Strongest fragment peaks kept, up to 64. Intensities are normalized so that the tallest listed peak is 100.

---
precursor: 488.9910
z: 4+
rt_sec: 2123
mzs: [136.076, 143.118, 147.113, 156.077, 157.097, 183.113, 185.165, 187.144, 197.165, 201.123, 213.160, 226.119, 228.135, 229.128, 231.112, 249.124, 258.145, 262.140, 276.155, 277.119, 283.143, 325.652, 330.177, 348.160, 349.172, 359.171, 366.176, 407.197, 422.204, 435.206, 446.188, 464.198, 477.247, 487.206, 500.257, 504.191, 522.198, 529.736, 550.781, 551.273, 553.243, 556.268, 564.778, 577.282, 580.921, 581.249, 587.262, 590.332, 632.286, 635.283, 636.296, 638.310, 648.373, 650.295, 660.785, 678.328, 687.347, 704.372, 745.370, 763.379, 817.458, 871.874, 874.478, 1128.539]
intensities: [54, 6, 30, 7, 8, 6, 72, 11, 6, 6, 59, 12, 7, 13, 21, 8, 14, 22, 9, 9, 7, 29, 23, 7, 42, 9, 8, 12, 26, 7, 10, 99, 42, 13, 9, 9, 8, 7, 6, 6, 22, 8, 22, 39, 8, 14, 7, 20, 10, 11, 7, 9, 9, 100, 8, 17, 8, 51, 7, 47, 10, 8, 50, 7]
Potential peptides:
1. LN[Deamidated]HKPFNFEFTIDSDK, 70%
2. LNHKPFN[Deamidated]FEFTIDSDK, 25%
Source protein: Larval serum protein 1 gamma chain (Lsp1gamma, P11997) | Residues: 559-574 | Species: Drosophila melanogaster
Fragment annotation, taking the likeliest candidate: 147.11 (y1), 201.12 (a2), 262.14 (y2), 349.17 (y3), 359.17 (int(PFN)), 366.18 (b3), 446.19 (y4-H2O), 464.20 (y4), 477.25 (b4-NH3), 500.26 (b8^2), 556.27 (b9-NH3^2), 564.78 (b9^2), 577.28 (y5), 635.28 (int(PFNFE)), 638.31 (b10^2), 678.33 (y6), 745.37 (b12^2), 1128.54 (b9)

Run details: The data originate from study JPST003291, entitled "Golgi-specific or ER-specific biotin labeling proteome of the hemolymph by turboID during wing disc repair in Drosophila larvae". The sample material stems from Drosophila melanogaster. Conditions of this sample: material: larval hemolymph; genotype: fat body Mgat2-V5-TurboID (Golgi-targeted); treatment: wing disc ablation. The protease used was trypsin. These are HCD spectra acquired on Q Exactive.